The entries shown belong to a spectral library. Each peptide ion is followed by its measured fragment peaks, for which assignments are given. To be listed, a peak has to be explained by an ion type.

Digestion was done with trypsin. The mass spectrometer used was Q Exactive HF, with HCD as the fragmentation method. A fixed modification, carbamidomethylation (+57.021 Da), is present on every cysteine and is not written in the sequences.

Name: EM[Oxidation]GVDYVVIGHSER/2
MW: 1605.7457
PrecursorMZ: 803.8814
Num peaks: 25
175.119 125 y1
213.087 57 b2-CH4SO
259.074 282 b2-H2O
277.084 224 b2
316.095 244 b3-H2O
334.108 114 b3
391.191 183 y3
405.182 105 a4
415.164 184 b4-H2O
433.173 103 b4
528.251 133 y4
530.193 405 b5-H2O
530.275 66 y9++
585.274 999 y5
693.251 179 b6-H2O
698.358 611 y6
711.272 55 b6
771.879 111 prec-CH4SO++
792.329 105 b7-H2O
794.872 290 prec-H2O++
797.426 845 y7
896.493 352 y8
1059.557 319 y9
1174.584 563 y10
1330.682 268 y12
Confidence: very high